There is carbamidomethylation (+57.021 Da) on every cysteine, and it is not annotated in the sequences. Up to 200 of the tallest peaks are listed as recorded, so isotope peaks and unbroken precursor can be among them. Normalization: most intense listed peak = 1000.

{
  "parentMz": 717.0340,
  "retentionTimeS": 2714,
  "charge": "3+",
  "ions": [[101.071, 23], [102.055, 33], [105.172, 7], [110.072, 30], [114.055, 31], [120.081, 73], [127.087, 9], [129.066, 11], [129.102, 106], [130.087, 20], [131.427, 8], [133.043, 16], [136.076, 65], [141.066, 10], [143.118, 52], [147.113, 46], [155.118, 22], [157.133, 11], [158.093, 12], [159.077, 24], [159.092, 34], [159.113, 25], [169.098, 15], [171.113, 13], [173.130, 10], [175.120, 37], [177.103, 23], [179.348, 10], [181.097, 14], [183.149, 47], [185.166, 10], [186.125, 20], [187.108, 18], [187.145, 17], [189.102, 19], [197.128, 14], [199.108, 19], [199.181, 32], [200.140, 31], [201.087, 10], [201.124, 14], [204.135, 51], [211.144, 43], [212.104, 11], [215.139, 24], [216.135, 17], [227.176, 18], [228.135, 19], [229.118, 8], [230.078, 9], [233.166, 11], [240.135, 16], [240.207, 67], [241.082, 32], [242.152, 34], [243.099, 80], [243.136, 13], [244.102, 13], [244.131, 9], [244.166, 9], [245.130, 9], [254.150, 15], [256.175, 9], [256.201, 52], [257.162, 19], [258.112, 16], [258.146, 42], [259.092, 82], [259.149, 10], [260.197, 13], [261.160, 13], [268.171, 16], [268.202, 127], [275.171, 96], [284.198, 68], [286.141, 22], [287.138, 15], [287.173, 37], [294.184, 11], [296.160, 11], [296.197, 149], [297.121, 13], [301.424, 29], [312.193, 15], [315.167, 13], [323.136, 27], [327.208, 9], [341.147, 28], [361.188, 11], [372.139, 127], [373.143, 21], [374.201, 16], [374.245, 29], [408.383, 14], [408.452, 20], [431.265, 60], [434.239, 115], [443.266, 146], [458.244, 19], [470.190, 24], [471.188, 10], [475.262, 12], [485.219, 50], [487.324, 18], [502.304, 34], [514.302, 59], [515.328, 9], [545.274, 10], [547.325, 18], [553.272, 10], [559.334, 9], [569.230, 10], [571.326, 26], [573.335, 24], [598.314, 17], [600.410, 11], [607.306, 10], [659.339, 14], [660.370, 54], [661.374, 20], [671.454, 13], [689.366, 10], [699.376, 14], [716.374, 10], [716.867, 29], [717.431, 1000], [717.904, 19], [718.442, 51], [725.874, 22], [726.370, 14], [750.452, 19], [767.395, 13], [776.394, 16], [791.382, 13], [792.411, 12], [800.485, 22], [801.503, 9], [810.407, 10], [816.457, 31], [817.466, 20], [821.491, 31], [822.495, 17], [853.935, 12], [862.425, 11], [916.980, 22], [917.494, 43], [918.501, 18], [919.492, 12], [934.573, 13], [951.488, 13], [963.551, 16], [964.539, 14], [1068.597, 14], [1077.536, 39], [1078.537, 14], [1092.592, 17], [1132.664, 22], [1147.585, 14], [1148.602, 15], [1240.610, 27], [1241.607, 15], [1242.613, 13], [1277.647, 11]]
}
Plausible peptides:
1. [+42.0106]-AEEIITPIYCTGVSAQVQK (confidence 99%)
Modified residues: acetylation on the N-terminus; Theoretical neutral mass: 2148.0773 Da; Cleavages seen: 16 of 18; From protein: Calpain-1 catalytic subunit (CAPN1, A0A9L0T9Z7); Observed mass: 2148.080 Da
Marked peaks:
372.14	b3
129.10	y1-H2O
275.17	y2
243.10	b2
136.08	imm(Y)
660.37	y6
485.22	b4
147.11	y1
917.49	y9
258.15	y2-NH3
1077.54	y10
287.17	y5^2+
502.30	y4
102.06	imm(E)
114.06	b1
816.46	y8
374.25	y3
1240.61	y11
573.34	y5
101.07	imm(Q)
725.87	y13^2+
373.14	b3 isotope
661.37	y6 isotope
817.47	y8 isotope
130.09	y1-NH3
257.16	y2-H2O
918.50	y9 isotope
598.31	b5
776.39	y14^2+
133.04	imm(C(cam))
1241.61	y11 isotope
287.14	int(SAQ)
312.19	int(ITP)
726.37	y13^2+ isotope
1078.54	y10 isotope
244.10	b2 isotope
243.14	y4-NH3^2+
315.17	int(GVSA)
767.40	y14-H2O^2+
1242.61	y11 2nd isotope
294.18	int(ITP-H2O)
259.15	y2-NH3 isotope
244.13	int(GVS)

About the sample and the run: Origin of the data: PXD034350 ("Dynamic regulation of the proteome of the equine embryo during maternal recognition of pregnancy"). Organism of origin: Equus caballus. Conditions of this sample: material: embryo (conceptus). The proteins had been digested by trypsin. Instrument and fragmentation method: Q Exactive HF, HCD.